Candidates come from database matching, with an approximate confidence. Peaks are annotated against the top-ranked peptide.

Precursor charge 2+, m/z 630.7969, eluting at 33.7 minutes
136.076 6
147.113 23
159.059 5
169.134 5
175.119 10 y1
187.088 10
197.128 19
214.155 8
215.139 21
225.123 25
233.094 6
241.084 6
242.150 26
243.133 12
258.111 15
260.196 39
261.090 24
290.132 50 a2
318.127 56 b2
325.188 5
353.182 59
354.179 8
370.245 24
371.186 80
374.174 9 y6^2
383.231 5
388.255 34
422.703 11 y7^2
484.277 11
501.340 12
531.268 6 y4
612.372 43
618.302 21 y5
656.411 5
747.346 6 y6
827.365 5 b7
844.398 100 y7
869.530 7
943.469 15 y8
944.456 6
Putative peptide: MWVPESPVC[Carbamidomethyl]R (0.99)
Modifications: carbamidomethylation on C9 | Chemical formula: C55H85N15O15S2 | Theoretical neutral mass: 1259.5791 Da | Precursor mass error: +0.1 ppm | Intensity explained: 35% | Bond coverage: 7 of 9 | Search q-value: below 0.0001 | Protein match: Junctional cadherin 5-associated protein (JCAD, Q9P266) | Position in protein: 896-905 | Organism: Homo sapiens | Observed mass: 1259.579 Da | Residues the ladder does not order: M1-W2, V8-C9

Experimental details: Species: Homo sapiens. Sample details: strain: HEK293T; material: cells; genotype: overexpression of GFP-USF2; treatment: GFP-Trap pull-down (bait GFP-USF2); extract: GFP-Trap eluate. The proteins had been digested by trypsin. Spectra were recorded on Orbitrap Exploris 240 using HCD fragmentation.